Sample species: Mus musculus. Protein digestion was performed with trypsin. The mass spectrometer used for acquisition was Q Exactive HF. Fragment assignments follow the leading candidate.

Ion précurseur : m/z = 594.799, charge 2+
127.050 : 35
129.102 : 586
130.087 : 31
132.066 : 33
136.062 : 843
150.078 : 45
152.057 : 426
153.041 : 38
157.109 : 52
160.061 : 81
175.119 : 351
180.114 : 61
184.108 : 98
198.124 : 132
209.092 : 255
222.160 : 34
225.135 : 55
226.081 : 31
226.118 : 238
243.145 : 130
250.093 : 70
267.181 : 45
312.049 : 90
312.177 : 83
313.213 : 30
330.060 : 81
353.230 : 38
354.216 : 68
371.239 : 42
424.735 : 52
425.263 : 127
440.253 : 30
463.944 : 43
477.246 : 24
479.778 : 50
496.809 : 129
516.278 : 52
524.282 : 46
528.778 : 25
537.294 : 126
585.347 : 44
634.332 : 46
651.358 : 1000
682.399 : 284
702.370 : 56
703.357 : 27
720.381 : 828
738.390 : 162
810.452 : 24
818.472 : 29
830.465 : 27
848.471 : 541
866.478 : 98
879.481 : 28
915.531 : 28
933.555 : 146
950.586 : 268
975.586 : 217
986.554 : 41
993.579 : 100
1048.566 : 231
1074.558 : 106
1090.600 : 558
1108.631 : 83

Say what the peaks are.
175.12 -> y1 +R, 312.18 -> y2 +H, 425.26 -> y3 +I, 651.36 -> y5 +PE, 1074.56 -> y8 +KKS[Phospho], 243.15 -> b2 +NK, 371.24 -> b3 +K, 157.11 -> y1-18, 634.33 -> y5-17, 720.38 -> y6-98, 848.47 -> y7-98, 424.74 -> y7-98^2, 528.78 -> y8-18^2, 225.14 -> b2-18, 226.12 -> b2-17, 353.23 -> b3-18, 354.22 -> b3-17, 477.25 -> int PEIH

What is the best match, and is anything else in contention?
1) NKKS[Phospho]PEIHR | secure

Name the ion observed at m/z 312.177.
Peak m/z 312.177 -> y2: the last 2 residues (HR), charge 1+.

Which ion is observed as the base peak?
m/z 651.358 is due to y5, that is, the last 5 residues (PEIHR), charge 1+.

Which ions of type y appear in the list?
y1, y2, y3, y5 and y8.